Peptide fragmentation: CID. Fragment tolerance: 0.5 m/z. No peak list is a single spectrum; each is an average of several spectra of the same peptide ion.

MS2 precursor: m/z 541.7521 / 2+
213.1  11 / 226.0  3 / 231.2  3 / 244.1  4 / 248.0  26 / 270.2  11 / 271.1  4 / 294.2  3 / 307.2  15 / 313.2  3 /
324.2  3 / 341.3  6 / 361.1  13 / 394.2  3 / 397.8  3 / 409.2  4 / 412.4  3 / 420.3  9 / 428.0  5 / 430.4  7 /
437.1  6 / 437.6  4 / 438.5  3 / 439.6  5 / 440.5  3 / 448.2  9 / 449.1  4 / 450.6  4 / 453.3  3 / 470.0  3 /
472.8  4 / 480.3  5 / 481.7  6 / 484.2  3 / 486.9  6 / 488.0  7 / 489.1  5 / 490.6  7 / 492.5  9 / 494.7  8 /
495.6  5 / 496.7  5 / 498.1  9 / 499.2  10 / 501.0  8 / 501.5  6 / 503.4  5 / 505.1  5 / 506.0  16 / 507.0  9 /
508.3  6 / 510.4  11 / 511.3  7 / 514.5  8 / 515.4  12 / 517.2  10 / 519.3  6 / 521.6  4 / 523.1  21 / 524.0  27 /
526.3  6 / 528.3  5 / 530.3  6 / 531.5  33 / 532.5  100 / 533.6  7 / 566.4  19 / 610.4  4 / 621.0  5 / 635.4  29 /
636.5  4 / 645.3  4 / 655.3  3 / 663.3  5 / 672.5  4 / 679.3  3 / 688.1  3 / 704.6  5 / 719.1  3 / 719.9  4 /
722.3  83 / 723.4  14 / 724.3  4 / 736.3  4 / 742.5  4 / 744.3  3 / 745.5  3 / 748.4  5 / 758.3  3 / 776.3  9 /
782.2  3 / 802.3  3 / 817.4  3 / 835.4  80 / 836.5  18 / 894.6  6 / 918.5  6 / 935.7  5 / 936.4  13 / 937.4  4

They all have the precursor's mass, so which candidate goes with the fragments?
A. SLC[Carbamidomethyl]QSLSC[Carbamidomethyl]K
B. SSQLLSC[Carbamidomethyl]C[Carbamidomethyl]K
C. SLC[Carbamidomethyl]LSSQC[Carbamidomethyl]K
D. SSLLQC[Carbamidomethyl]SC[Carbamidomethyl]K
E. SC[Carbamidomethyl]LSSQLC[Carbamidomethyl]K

The peptide is SC[Carbamidomethyl]LSSQLC[Carbamidomethyl]K (E). The matched b and y ions number 9 for A, 4 for B, 6 for C, 7 for D and 12 for E.

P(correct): 99%
Interpreted peaks: 248.0 is b2, 307.2 is y2, 361.1 is b3, 420.3 is y3, 448.2 is b4, 517.2 is b5-H2O, 532.5 is parent-H2O²⁺, 635.4 is y5, 636.5 is y5 13C, 645.3 is b6-H2O, 663.3 is b6, 722.3 is y6, 723.4 is y6 13C, 758.3 is b7-H2O, 776.3 is b7, 817.4 is y7-H2O, 835.4 is y7, 836.5 is y7 13C, 936.4 is b8, 937.4 is b8 13C